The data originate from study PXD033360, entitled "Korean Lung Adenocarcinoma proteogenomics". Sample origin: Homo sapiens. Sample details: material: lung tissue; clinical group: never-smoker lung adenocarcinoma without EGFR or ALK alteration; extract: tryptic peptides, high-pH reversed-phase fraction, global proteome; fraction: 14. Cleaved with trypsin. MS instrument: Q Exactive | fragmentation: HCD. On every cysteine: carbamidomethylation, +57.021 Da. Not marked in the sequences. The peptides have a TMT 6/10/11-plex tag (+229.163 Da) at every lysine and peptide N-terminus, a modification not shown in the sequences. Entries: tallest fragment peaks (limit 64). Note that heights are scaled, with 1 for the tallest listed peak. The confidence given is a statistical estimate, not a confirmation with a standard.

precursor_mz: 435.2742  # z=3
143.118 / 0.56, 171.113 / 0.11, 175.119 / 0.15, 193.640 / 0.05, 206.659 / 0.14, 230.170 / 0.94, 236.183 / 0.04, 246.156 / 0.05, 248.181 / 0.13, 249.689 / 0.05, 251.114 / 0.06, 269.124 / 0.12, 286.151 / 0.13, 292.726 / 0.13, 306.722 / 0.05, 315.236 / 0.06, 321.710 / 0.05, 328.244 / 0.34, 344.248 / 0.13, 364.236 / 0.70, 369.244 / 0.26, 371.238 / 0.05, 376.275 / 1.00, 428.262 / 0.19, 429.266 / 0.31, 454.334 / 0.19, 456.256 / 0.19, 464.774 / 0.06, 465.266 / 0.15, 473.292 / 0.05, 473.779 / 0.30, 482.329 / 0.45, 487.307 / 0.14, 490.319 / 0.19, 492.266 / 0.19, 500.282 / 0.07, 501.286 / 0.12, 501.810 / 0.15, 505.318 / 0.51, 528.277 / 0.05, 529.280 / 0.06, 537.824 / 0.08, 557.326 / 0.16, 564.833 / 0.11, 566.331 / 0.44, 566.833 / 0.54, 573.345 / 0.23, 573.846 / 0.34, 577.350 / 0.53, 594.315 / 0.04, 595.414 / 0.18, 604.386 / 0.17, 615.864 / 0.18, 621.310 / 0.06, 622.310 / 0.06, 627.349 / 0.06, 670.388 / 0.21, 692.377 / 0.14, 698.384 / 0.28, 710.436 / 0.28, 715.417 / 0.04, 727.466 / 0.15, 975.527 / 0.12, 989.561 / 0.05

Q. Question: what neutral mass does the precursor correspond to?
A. 1302.801 Da, the result of (m/z minus 1.00728) times 3.

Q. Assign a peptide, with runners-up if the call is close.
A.
1. RILDSNK | high

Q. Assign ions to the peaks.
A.
  376.275 y1+
  490.319 y2+
  577.350 y3+
  692.377 y4+
  193.640 b1++
  306.722 b3++
  727.466 b4+
  364.236 b4++
  464.774 b6++
  473.292 y2-NH3+
  482.329 b2-NH3+
  595.414 b3-NH3+
  710.436 b4-NH3+
  456.256 b6-NH3++
  429.266 precursor-H2O+++
  230.170 tag ion

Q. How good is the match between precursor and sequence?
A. The computed m/z is 435.2748; the error is therefore -1.3 ppm.

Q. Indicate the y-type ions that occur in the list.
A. y1, y2, y3 and y4.

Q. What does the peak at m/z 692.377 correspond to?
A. Ion y4+ is the peak at m/z 692.377: the last 4 residues (DSNK), charge 1+.